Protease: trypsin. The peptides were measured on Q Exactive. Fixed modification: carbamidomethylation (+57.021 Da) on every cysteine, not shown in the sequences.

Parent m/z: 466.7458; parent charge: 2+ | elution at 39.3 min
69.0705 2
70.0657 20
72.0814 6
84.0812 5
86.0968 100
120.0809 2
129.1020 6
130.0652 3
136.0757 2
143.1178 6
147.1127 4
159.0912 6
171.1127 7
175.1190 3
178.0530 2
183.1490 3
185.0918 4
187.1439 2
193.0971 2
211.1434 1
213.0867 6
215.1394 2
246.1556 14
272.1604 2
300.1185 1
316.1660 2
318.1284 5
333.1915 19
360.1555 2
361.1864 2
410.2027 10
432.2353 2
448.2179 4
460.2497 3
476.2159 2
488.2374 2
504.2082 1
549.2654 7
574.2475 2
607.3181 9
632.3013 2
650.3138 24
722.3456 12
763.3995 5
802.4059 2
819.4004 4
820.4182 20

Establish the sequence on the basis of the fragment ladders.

A precursor at m/z 466.7458 with charge 2+ means a neutral mass of 931.477 Da.

y ions read from the C-terminal end; the starting point is water plus a proton (19.018):
y1 175.1190: +156.1012 = R
y2 246.1556: +71.0366 = A
y3 361.1864: +115.0308 = D
y4 460.2497: +99.0633 = V
y5 607.3181: +147.0684 = F
y6 722.3456: +115.0275 = D
y7 819.4004: +97.0548 = P
Delta (MH+ - last y): 113.08 = L/I

The matched peptide reads LPDFVDAR and has a calculated mass of 931.476 Da. The ladders do not distinguish L from I.

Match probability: 0.99
Labelled peaks: 70.07: immonium P | 72.08: immonium V | 86.10: immonium L/I | 120.08: immonium F | 175.12: y1 | 183.15: a2 | 185.09: internal PD-CO | 211.14: b2 | 213.09: internal PD | 246.16: y2 | 360.16: internal PDF | 361.19: y3 | 410.20: y7^2 | 460.25: y4 | 574.25: internal PDFVD | 607.32: y5 | 722.35: y6 | 819.40: y7
Probably mixed in: LGITTDWK [z=2] - 147.11: y1 | 171.11: b2 | 333.19: y2 | 448.22: y3 | 549.27: y4 | 650.31: y5 | 763.40: y6 | 820.42: y7